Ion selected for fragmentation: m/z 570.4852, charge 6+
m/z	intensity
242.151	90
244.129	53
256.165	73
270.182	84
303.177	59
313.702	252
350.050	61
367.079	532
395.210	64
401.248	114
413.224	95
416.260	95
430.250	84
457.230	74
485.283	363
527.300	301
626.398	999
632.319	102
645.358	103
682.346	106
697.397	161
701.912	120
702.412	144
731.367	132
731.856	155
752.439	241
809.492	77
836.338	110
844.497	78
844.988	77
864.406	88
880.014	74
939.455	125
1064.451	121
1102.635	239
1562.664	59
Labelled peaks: 303.177 y2; 416.260 y3; 626.398 y5; 313.702 y5++; 1102.635 y9; 701.912 y12++; 752.439 y13++; 844.497 y15++; 880.014 y16++; 836.338 b7; 1064.451 b9; 731.367 b13++; 242.151 internal LQ; 244.129 internal DK; 256.165 internal AAL; 270.182 internal VVA; 702.412 y12++ iso1
Candidate: AYKQDDDLDKVVAVVAALTTAKPEHLPLLQR
Match probability: 90%
Elemental formula: C153H253N41O47 | Error: +0.2 ppm | Share of listed intensity explained: 52% | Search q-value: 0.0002 | From protein: Regulator of telomere elongation helicase 1 (Rtel1, Q0VGM9) | Organism: Mus musculus | Measured neutral mass: 3416.868 Da | Order taken from the database: A1-D7, L8-D9, K10-A13, A17-L18, T20-K22, P23-L26, P27-L28, Q30-R31

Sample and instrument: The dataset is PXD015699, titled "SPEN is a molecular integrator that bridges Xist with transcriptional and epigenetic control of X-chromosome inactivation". Organism: Mus musculus. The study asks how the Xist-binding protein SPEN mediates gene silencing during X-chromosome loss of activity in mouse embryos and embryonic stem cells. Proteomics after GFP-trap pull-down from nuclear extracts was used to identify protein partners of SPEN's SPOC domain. The sample: material: nuclear extract; extract: GFP-trap immunoprecipitate. The digest was prepared with trypsin. Instrument: Q Exactive HF-X; fragmentation: HCD.